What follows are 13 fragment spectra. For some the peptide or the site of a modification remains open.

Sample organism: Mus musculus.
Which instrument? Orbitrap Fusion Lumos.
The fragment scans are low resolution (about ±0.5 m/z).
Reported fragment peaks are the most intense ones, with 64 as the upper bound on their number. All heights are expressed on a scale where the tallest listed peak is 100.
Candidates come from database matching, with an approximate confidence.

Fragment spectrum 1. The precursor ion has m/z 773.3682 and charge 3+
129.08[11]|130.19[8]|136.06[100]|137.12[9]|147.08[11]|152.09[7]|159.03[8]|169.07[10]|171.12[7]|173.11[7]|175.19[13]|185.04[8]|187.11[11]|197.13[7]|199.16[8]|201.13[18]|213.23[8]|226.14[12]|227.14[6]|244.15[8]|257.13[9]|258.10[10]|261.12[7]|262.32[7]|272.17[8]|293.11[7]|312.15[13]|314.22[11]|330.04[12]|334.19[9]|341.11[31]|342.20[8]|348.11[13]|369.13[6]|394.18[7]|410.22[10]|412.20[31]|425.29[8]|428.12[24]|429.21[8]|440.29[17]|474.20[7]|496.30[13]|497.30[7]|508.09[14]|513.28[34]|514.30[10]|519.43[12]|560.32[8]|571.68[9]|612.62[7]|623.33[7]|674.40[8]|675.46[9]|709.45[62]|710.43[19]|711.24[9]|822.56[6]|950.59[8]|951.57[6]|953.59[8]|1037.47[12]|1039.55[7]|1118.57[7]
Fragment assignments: -
Putative peptide: not identified

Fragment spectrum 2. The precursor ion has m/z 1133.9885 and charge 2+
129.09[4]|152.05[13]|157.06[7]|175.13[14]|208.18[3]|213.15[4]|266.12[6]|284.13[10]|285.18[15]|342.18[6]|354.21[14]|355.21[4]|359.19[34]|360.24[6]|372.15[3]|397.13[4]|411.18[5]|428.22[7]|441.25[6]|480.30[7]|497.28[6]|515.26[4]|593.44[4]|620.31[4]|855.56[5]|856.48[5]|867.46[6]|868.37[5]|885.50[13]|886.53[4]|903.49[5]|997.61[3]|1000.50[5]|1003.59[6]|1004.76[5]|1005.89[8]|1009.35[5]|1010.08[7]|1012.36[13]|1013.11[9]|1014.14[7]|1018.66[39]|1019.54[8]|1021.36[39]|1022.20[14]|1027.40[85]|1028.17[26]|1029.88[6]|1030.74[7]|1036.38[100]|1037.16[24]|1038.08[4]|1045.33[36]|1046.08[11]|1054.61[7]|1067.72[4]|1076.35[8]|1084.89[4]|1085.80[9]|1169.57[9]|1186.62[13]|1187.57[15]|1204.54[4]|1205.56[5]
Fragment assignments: -
Putative peptide: unidentified

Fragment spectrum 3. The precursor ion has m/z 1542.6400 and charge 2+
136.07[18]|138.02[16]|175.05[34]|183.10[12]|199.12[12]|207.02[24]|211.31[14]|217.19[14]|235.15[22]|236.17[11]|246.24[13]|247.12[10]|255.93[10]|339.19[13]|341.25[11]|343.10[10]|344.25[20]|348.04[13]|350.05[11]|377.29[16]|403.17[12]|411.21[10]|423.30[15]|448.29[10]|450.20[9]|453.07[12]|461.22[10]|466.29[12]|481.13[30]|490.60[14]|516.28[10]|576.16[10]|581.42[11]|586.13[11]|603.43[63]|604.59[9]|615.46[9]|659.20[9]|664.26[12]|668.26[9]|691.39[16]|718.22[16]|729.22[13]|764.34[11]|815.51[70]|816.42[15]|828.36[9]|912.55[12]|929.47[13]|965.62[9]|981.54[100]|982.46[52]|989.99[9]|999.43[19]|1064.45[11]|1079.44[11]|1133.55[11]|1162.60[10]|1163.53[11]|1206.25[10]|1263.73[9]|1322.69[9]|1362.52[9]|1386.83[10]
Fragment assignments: 981.54 y9-H3PO4 | 815.51 y7 | 603.43 y5 | 175.05 y1 | 481.13 b4 | 344.25 b3 | 377.29 y3 | 691.39 b6 | 816.42 y7 13C | 246.24 y2 | 1133.55 y21(2+) | 1079.44 y9 | 247.12 b2 | 1162.60 y10-H3PO4 | 604.59 y5 13C
Putative peptide: DMPHPLAGSSSEEAVGGDST[Phospho]PS[Phospho]PDLLMAR
ID confidence: 0.50
Close rivals: DMPHPLAGSSSEEAVGGDS[Phospho]TPS[Phospho]PDLLMAR (prob. 0.20); DMPHPLAGSSS[Phospho]EEAVGGDSTPS[Phospho]PDLLMAR (prob. 0.05); DMPHPLAGS[Phospho]SSEEAVGGDSTPS[Phospho]PDLLMAR (prob. 0.05)

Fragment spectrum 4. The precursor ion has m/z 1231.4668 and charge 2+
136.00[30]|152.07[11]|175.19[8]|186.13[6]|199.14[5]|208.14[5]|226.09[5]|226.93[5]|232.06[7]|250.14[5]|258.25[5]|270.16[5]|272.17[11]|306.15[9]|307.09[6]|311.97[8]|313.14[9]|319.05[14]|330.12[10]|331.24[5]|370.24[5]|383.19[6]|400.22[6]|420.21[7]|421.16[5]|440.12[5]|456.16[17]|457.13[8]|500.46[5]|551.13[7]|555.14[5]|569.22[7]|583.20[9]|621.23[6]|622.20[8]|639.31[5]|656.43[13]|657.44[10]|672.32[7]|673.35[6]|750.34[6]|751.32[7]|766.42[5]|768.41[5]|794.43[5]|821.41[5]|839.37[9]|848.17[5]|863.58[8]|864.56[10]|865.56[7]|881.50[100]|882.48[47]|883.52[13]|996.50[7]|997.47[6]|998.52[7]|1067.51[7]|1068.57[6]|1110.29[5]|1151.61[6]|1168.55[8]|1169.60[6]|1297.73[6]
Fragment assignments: 881.50 y8 | 882.48 y8 13C | 456.16 y4 | 319.05 y3 | 656.43 y6 | 864.56 y8-NH3 | 1168.55 y11 | 863.58 y8-H2O | 175.19 y1 | 998.52 y19-H3PO4(2+) | 996.50 y9 | 569.22 y5 | 1067.51 y10 | 232.06 y2 | 865.56 y8-NH3 13C | 1151.61 y11-NH3 | 1169.60 y11 13C | 1297.73 y12 | 1068.57 y10 13C | 766.42 y7-H2O | 270.16 b3-H3PO4 | 639.31 y6-NH3
Putative peptide: AES[Phospho]ES[Phospho]DGQAEETADPQSLHSGR isolated at M+1
ID confidence: 0.98
Intensity explained: 50%

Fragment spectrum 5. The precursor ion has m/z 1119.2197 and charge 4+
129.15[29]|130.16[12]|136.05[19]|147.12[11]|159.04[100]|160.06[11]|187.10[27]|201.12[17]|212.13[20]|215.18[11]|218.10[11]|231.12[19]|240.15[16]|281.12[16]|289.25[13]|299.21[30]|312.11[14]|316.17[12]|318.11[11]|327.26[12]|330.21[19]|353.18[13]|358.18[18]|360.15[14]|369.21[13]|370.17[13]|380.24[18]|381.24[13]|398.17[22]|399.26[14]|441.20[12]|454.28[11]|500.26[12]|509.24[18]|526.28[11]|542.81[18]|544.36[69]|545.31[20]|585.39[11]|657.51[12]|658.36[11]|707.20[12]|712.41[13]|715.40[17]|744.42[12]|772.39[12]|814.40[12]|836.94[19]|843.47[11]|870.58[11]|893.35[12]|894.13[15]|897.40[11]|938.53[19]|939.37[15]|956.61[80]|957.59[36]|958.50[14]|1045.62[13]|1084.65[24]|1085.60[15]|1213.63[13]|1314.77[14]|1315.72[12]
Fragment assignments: -
Putative peptide: unknown

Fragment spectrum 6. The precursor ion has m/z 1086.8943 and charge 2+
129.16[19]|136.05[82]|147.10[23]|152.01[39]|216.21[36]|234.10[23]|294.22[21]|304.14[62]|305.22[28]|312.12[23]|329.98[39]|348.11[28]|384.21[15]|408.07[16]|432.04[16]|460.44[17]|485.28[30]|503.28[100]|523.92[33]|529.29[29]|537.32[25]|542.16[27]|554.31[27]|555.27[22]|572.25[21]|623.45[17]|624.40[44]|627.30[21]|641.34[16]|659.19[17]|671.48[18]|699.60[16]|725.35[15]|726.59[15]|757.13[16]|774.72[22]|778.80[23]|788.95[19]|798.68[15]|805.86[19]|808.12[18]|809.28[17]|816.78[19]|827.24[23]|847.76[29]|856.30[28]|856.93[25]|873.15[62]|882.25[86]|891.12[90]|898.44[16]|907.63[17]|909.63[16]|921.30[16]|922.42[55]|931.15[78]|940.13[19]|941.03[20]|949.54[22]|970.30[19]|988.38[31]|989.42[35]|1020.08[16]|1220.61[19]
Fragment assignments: 503.28 y5 | 304.14 b3-H3PO4 | 485.28 y5-H2O | 234.10 y2 | 147.10 y1 | 572.25 y6-H3PO4 | 129.16 y1-H2O | 659.19 y7-H3PO4 | 460.44 b4-H3PO4 | 757.13 y7 | 921.30 b7 | 384.21 b3-H2O | 725.35 b5
Putative peptide: S[Phospho]PHRS[Phospho]PVQS[Phospho]AESS[Phospho]PTASK
ID confidence: 0.65
Close rivals: S[Phospho]PHRS[Phospho]PVQSAES[Phospho]S[Phospho]PTASK (prob. 0.20); S[Phospho]PHRS[Phospho]PVQS[Phospho]AES[Phospho]SPTASK (prob. 0.10)

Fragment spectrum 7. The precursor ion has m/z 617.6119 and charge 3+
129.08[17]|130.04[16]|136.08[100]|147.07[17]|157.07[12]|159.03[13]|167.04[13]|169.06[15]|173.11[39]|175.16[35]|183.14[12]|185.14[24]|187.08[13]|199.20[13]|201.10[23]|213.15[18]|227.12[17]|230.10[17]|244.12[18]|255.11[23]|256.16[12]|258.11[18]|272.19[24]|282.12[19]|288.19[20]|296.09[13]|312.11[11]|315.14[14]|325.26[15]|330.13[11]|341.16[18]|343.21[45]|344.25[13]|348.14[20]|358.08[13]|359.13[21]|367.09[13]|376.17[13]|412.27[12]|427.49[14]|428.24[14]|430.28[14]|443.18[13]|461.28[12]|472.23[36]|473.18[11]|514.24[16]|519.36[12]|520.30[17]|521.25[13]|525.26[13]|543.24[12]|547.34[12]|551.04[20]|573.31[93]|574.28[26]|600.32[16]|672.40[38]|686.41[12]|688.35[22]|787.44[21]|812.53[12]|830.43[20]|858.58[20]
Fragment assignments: 573.31 y5 | 343.21 y3 | 173.11 b2 | 672.40 y6 | 472.23 y4 | 175.16 y1 | 574.28 y5 13C | 272.19 y2 | 255.11 y2-NH3 | 359.13 b4 | 830.43 y8 | 341.16 b4-H2O | 230.10 b3 | 325.26 y3-H2O | 525.26 b6-H2O | 543.24 b6 | 157.07 y1-H2O
Putative peptide: DGGEALVS[Phospho]PDGTVTEAPR
ID confidence: 0.98
Intensity explained: 38%

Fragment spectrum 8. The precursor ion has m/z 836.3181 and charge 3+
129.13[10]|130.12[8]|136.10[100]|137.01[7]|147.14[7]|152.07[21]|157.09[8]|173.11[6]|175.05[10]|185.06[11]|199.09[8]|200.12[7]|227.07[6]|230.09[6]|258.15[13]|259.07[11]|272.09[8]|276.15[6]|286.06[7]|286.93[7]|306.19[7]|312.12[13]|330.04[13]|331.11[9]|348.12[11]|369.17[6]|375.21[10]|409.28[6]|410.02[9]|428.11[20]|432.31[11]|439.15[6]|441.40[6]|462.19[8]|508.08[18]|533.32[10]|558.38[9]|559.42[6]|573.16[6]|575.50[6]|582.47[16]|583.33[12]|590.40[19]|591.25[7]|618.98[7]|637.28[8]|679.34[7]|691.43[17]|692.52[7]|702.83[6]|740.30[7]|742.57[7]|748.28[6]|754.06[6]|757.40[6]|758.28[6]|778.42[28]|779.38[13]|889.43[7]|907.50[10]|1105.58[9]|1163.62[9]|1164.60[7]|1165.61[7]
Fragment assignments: -
Putative peptide: none found

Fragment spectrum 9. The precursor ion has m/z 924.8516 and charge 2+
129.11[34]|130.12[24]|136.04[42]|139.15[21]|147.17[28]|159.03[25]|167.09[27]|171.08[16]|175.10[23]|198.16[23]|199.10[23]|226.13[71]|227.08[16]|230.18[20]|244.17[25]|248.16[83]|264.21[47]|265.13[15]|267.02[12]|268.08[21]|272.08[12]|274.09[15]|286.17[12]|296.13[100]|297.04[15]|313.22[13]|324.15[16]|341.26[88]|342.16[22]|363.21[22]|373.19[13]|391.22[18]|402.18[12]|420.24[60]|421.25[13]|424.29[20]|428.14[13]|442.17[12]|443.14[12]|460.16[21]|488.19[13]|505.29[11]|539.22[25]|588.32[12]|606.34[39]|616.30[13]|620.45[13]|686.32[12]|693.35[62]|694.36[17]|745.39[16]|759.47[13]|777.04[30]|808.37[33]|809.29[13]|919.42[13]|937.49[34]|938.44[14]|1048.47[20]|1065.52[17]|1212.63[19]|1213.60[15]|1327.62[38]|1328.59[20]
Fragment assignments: 296.13 b3-H3PO4 | 248.16 y2 | 693.35 y6 | 420.24 y4 | 606.34 y5 | 1327.62 y11 | 937.49 y8 | 129.11 y1-H2O | 808.37 y7 | 777.04 y13(2+) | 147.17 y1 | 159.03 W immonium | 539.22 b5-H3PO4 | 199.10 b2-H3PO4 | 363.21 y3 | 424.29 b4-H3PO4 | 1048.47 y9-NH3 | 1328.59 y11 13C | 230.18 y2-H2O | 1212.63 y10 | 1065.52 y9 | 694.36 y6 13C | 1213.60 y10 13C | 297.04 b2 | 938.44 y8 13C | 919.42 y8-H2O | 421.25 y4 13C | 809.29 y7 13C | 686.32 b6-H3PO4 | 588.32 y5-H2O
Putative peptide: S[Phospho]EPQDFQEDSWGDTK
ID confidence: 0.99
Intensity explained: 54%

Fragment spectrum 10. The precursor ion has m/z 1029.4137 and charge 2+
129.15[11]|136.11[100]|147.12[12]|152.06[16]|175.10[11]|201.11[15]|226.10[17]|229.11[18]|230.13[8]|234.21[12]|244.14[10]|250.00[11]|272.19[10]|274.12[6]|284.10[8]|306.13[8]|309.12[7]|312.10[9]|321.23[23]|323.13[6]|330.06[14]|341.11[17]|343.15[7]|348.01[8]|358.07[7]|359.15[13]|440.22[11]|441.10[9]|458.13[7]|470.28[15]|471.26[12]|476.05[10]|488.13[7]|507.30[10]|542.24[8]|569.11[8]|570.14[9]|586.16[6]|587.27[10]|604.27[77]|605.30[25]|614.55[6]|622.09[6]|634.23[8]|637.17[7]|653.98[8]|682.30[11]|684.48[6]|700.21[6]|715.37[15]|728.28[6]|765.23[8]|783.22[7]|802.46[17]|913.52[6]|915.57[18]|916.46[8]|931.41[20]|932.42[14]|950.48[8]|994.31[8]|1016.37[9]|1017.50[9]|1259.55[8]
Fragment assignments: 604.27 y6 | 605.30 y6 13C | 321.23 y3 | 229.11 b2 | 915.57 y16(2+) or y9-H3PO4 | 802.46 y8-H3PO4 | 201.11 a2 | 715.37 y7-H2O | 234.21 y2 | 147.12 y1 | 129.15 y1-H2O | 440.22 b4-H2O | 587.27 b5 | 507.30 y5 | 1016.37 y10-H3PO4 | 570.14 b5-NH3 | 1259.55 y12-H3PO4 | 569.11 b5-H2O | 343.15 b3 | 458.13 b4
Putative peptide: VENDENNETLS[Phospho]EPGESSK
ID confidence: 0.85
Close rivals: VENDENNET[Phospho]LSEPGESSK (prob. 0.15)
Intensity explained: 39%

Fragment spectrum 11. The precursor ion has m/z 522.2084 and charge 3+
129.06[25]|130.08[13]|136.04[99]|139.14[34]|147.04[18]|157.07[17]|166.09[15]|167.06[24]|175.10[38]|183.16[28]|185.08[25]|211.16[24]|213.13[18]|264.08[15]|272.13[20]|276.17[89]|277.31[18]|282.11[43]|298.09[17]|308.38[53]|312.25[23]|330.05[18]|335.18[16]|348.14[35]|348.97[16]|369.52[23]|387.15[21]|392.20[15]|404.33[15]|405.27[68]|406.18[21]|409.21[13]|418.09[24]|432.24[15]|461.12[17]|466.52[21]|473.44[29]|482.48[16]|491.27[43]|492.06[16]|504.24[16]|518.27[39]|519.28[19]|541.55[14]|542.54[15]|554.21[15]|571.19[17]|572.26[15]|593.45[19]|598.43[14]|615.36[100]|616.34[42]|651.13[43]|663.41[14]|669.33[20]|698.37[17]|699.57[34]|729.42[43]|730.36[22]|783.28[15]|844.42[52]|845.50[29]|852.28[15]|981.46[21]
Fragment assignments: 615.36 y5 | 276.17 y2 | 405.27 y3 | 308.38 y5(2+) | 844.42 y7 | 729.42 y6 | 282.11 b3-H3PO4 | 491.27 y8(2+) | 651.13 y11(2+) | 616.34 y5 13C | 518.27 y4 | 175.10 y1 | 699.57 y12(2+) | 845.50 y7 13C | 167.06 b2-H3PO4 | 312.25 b6-H3PO4(2+) | 730.36 y6 13C | 406.18 y3 13C | 981.46 y8 | 593.45 y10(2+) | 157.07 y1-H2O | 852.28 b8-H3PO4
Putative peptide: S[Phospho]PDCTHDNPLETR
ID confidence: 0.99
Intensity explained: 50%

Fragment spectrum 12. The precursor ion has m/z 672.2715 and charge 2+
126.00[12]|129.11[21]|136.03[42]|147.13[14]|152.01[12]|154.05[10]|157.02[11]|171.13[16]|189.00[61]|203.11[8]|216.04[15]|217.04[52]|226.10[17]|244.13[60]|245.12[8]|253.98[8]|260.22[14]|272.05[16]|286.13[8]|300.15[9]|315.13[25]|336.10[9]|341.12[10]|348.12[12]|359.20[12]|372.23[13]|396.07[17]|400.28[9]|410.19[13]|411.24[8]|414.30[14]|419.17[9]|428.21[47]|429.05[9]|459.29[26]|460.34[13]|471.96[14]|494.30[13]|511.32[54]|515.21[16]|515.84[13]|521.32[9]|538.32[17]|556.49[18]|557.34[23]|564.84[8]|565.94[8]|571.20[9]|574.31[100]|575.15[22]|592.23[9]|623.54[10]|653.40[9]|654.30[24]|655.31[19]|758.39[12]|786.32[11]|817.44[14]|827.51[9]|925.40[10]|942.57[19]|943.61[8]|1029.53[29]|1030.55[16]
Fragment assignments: 574.31 y5 | 189.00 a2 | 244.13 y2 | 217.04 b2 | 1029.53 y10-H3PO4 | 459.29 y4 | 654.30 y6-NH3 | 557.34 y5-NH3 | 129.11 y1-H2O | 942.57 y9-H3PO4 | 226.10 y2-H2O | 1030.55 y10-H3PO4 13C | 147.13 y1 | 372.23 y3 | 758.39 y7 | 925.40 y8 | 623.54 prec-H3PO4(2+) | 419.17 b4 | 827.51 y8-H3PO4 | 943.61 y9-H3PO4 13C | 286.13 b3-H2O
Putative peptide: SESDS[Phospho]SPDSKPK
ID confidence: 0.85
Close rivals: SESDSS[Phospho]PDSKPK (prob. 0.10)
Intensity explained: 46%

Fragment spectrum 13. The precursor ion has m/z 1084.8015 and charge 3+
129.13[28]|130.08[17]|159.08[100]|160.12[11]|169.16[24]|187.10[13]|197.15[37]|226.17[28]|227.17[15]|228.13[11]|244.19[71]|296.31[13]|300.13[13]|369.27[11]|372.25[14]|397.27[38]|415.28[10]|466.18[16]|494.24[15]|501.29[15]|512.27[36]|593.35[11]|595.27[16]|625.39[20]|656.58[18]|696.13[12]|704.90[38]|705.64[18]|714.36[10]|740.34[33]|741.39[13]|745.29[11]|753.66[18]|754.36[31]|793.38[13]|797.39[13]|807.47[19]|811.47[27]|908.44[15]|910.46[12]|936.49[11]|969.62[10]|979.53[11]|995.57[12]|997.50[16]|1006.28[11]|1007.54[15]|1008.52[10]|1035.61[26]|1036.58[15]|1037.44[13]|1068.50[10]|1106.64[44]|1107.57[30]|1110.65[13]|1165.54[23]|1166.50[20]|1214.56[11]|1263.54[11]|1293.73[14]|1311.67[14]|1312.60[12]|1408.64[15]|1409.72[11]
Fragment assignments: 159.08 W immonium | 244.19 y2 | 1106.64 b11 or b20(2+) | 197.15 b2 | 740.34 y18(3+) | 129.13 y1-H2O | 226.17 y2-H2O | 1035.61 b10 | 169.16 a2 | 807.47 b8 | 501.29 y4 | 1007.54 a10 | 1036.58 b10 13C | 372.25 y3 | 296.31 b3 | 1214.56 y20-H2O(2+)
Putative peptide: VPVPEGLDLDAWINEPPSDS[Phospho]ES[Phospho]EDEKPK
ID confidence: 0.55
Close rivals: VPVPEGLDLDAWINEPPS[Phospho]DSES[Phospho]EDEKPK (prob. 0.30); VPVPEGLDLDAWINEPPS[Phospho]DS[Phospho]ESEDEKPK (prob. 0.15)